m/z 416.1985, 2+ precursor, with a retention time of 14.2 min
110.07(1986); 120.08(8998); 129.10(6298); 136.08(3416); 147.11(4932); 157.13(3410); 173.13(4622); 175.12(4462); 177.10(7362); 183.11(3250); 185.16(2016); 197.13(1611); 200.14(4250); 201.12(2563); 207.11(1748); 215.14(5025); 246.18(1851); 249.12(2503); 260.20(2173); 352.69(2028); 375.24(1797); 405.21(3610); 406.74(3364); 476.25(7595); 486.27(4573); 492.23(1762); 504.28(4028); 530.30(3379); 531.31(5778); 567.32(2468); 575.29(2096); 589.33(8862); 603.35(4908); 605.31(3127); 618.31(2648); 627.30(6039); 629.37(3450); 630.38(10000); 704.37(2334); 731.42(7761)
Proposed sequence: GFSTYEK
Match probability: 90%
Monoisotopic mass: 830.3810 Da
Protein match: chorismate mutase (Celly_1986, F0RDP7)
Order not fixed by the main ion series: G1-F2, S3-E6
Ions assigned: 147.11 = y(1) | 627.30 = y(5) | 129.10 = y(1)-H2O | 177.10 = a(2) | 120.08 = imm F | 136.08 = imm Y

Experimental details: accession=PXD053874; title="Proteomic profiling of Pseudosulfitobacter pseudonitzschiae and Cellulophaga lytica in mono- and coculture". Species in the dataset: Cellulophaga lytica and Pseudosulfitobacter pseudonitzschiae. The sample: material: cells from agar colonies; medium: RMAR agar (1.2% agar). Proteins were digested with trypsin. Instrument used: Orbitrap Exploris 480. Fragmentation used: HCD.